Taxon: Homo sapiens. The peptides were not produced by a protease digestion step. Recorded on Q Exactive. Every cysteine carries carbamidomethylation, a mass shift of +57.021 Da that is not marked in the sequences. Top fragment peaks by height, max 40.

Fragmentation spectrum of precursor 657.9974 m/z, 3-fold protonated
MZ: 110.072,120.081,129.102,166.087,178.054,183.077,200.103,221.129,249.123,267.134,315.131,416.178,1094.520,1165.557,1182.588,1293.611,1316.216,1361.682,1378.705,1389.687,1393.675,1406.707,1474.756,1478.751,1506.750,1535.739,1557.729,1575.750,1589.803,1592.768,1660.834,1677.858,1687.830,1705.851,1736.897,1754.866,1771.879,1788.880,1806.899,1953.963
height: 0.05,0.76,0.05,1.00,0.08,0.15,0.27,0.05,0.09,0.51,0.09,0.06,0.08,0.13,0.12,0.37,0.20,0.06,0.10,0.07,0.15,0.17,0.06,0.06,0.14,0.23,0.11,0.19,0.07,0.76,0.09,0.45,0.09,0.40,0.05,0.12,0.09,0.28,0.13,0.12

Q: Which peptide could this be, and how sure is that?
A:
  AQDTQEKLNHQLEGLTF 99%

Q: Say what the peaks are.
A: 110.072 -> H immonium; 120.081 -> F immonium; 166.087 -> y(1); 183.077 -> b(2)-NH3; 200.103 -> b(2); 249.123 -> y(2)-H2O; 267.134 -> y(2); 315.131 -> b(3); 416.178 -> b(4); 1165.557 -> b(10); 1293.611 -> b(11); 1378.705 -> a(12); 1389.687 -> b(12)-NH3; 1406.707 -> b(12); 1535.739 -> b(13); 1575.750 -> b(14)-NH3; 1592.768 -> b(14); 1677.858 -> a(15); 1687.830 -> b(15)-H2O; 1705.851 -> b(15); 1754.866 -> y(15)-H2O; 1788.880 -> b(16)-H2O; 1806.899 -> b(16)

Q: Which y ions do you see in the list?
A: y1 and y2.

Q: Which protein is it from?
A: Apolipoprotein A-IV (APOA4, P06727), residues 227 to 243.